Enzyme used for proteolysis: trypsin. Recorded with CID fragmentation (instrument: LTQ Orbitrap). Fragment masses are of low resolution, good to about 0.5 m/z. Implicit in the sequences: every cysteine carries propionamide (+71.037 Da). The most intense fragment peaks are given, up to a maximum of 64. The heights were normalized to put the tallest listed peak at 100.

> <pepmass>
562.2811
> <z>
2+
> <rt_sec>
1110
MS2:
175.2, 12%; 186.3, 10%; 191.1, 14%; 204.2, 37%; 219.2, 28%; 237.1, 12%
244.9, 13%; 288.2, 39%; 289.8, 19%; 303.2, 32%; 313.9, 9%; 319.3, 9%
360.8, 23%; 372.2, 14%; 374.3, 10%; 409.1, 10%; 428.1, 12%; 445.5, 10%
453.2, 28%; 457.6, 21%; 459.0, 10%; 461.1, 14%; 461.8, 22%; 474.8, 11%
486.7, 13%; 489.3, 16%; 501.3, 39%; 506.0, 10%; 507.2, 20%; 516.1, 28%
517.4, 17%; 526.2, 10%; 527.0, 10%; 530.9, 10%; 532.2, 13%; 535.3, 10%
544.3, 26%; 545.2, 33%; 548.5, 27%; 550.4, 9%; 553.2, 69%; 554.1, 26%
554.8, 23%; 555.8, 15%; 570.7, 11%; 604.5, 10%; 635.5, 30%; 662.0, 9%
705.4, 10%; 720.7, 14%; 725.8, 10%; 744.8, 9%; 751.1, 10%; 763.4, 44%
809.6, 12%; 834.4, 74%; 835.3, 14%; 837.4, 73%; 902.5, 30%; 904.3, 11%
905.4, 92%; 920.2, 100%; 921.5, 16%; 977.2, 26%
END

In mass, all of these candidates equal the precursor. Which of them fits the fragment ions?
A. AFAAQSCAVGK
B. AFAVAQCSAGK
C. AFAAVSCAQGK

Answer: A
Ion matches (b and y): 16 for A, 9 for B and 11 for C.

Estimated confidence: 99%
Explained peaks:
y9 905.4
y8 834.4
prec-H2O(2+) 553.2
y7 763.4
y2 204.2
y3 303.2
y6 635.5
y9(2+) 453.2
b2 219.2
y5 548.5
b5 489.3
y8 iso1 835.3
a2 191.1
y10(2+) 527.0
y4 374.3